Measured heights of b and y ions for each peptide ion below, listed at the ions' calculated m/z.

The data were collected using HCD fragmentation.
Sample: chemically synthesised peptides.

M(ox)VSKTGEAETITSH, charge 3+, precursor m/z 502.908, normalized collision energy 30
156.0768=100 (y1) | 229.1239=6 (y4²⁺) | 243.1088=59 (y2) | 247.1111=17 (b2) | 279.6477=9 (y5²⁺) | 344.1565=97 (y3) |
375.1786=6 (b7²⁺) | 410.6971=11 (b8²⁺) | 444.2089=6 (y8²⁺) | 457.2405=48 (y4) | 462.2381=9 (b4) | 475.2184=10 (b9²⁺) |
558.2882=82 (y5) | 630.8069=62 (y12²⁺) | 676.3241=23 (b13²⁺) | 680.3412=15 (y13²⁺) | 687.3308=33 (y6) | 749.3498=18 (b7) |
758.3679=26 (y7) | 820.3869=16 (b8) | 944.4319=9 (y9) | 949.4295=8 (b9) | 1045.4796=19 (y10) | 1050.4772=7 (b10)

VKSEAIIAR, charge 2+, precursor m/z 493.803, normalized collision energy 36
175.1190=10 (y1) | 228.1707=7 (b2) | 246.1561=3 (y2) | 315.2027=2 (b3) | 359.2401=5 (y3) | 444.2691=8 (y8²⁺) |
472.3242=6 (y4) | 543.3613=19 (y5) | 672.4039=15 (y6) | 759.4359=100 (y7) | 887.5309=5 (y8)

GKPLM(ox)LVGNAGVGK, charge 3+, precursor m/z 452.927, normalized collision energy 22
186.1237=23 (b2) | 204.1343=5 (y2) | 272.1516=11 (b5²⁺) | 273.1557=2 (y6²⁺) | 301.6665=2 (y7²⁺) | 303.2027=2 (y3) |
328.6936=12 (b6²⁺) | 351.2007=6 (y8²⁺) | 360.2242=10 (y4) | 378.2278=9 (b7²⁺) | 396.2605=3 (b4) | 407.7427=2 (y9²⁺) |
431.2613=8 (y5) | 481.2604=2 (y10²⁺) | 499.2786=2 (b10²⁺) | 543.2960=14 (b5) | 545.3042=10 (y6) | 586.3288=23 (y12²⁺) |
602.3256=100 (y7) | 656.3800=26 (b6) | 701.3940=14 (y8) | 755.4484=3 (b7) | 812.4698=1 (b8) | 814.4781=6 (y9)

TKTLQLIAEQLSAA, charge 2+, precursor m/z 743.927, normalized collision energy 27
161.0921=36 (y2) | 230.1499=20 (b2) | 248.1241=39 (y3) | 331.1976=4 (b3) | 361.2082=19 (y4) | 399.7578=2 (b7²⁺) |
435.2764=3 (b8²⁺) | 444.2816=13 (b4) | 489.2667=15 (y5) | 499.7977=17 (b9²⁺) | 563.8270=56 (b10²⁺) | 572.3402=30 (b5) |
618.3093=6 (y6) | 620.3690=22 (b11²⁺) | 663.8850=31 (b12²⁺) | 685.4243=46 (b6) | 689.3464=14 (y7) | 699.4036=17 (b13²⁺) |
798.5084=100 (b7) | 802.4305=7 (y8) | 869.5455=34 (b8) | 915.5146=4 (y9) | 998.5881=37 (b9) | 1043.5731=2 (y10) |
1126.6466=68 (b10) | 1156.6572=3 (y11) | 1239.7307=43 (b11) | 1326.7627=12 (b12)